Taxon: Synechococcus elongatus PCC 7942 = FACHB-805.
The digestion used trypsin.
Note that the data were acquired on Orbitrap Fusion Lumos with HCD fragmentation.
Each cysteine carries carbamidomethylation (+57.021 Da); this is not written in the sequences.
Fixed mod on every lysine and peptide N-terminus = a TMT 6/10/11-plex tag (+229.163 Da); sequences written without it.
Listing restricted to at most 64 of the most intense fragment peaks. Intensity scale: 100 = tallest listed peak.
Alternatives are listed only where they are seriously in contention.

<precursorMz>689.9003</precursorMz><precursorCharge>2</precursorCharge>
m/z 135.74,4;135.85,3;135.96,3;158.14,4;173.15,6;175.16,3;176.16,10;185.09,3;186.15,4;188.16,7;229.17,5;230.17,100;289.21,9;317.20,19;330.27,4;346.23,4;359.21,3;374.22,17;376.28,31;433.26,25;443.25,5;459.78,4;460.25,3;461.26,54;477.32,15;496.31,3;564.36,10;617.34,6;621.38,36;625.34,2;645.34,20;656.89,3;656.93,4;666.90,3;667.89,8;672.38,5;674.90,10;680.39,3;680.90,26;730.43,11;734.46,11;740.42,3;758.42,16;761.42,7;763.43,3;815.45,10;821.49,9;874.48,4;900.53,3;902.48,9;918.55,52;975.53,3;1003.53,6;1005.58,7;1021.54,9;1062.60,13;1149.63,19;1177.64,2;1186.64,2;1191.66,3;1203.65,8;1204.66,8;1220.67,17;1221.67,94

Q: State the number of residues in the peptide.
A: Residue count: 10.

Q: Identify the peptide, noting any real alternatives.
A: SGSPSLGSTK (firm, 99%)

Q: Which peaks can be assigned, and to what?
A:
376.28: y1
477.32: y2
564.36: y3
621.38: y4
734.46: y5
821.49: y6
918.55: y7
459.78: y7 2+
1005.58: y8
1062.60: y9
317.20: b1
374.22: b2
461.26: b3
645.34: b5
758.42: b6
815.45: b7
902.48: b8
1003.53: b9
900.53: y7-H2O
443.25: b3-H2O
740.42: b6-H2O
289.21: a1
346.23: a2
433.26: a3
617.34: a5
730.43: a6
874.48: a8
975.53: a9
680.90: precursor-H2O 2+
185.09: internal SP
230.17: whole tag